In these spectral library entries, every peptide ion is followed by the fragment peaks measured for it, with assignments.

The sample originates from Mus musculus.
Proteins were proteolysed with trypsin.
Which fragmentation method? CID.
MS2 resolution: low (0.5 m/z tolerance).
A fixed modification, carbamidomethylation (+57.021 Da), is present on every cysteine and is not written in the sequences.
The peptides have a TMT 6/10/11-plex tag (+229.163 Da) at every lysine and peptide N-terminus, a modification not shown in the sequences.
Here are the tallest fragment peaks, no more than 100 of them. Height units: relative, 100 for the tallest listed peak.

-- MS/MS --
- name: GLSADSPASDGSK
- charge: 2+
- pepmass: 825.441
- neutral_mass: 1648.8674
m/z;Intensity;assignment
287.3;3;b1
289.1;3;
376.4;4;y1
400.2;5;
463.4;4;y2
472.6;5;
487.4;9;b3
502.3;2;
520.4;64;y3
521.2;7;y3 13C
530.4;8;a4
558.6;3;
568.8;4;
617.5;3;
646.6;2;
656.1;4;
658.3;3;
673.6;100;b5
674.5;8;b5 13C
679.3;3;
681.9;3;
693.0;3;
698.4;3;
722.4;3;y5
729.0;2;
733.7;8;
742.6;2;b6-H2O
745.4;3;
748.5;8;
751.5;2;
754.6;5;
756.8;5;
760.1;7;
760.8;13;b6
761.5;4;
763.3;2;
764.3;2;
767.9;12;
769.4;3;
774.3;3;
776.4;10;y6-NH3
777.5;4;y6-NH3 13C
781.4;3;
784.4;3;
785.8;2;
789.5;5;
791.6;3;
792.6;10;
793.7;6;
797.4;4;
799.0;8;
804.7;4;
806.3;3;
807.6;22;
808.4;6;
810.4;16;
813.0;4;
813.8;3;
816.5;8;precursor-H2O++
835.5;4;
861.6;4;
864.3;5;
873.5;4;y7-NH3
890.6;27;y7
891.7;3;y7 13C
893.5;3;
898.8;3;
908.5;6;
926.3;6;
928.7;4;b8
950.8;3;
959.5;6;
971.4;5;
976.6;4;
977.7;78;y8
978.6;22;y8 13C
993.0;6;
1015.5;8;b9
1023.9;5;
1051.0;3;
1070.1;3;
1072.3;3;
1080.2;8;
1092.7;4;y9
1112.6;3;b10-H2O
1130.7;60;b10
1131.7;6;b10 13C
1163.6;6;y10
1201.2;2;
1250.7;12;y11
1274.8;2;b12
1292.9;3;
1321.6;3;
1420.9;5;
1475.7;3;
1477.8;2;
1492.9;9;
1493.7;3;
1494.9;10;
1495.9;4;
Match probability: 99%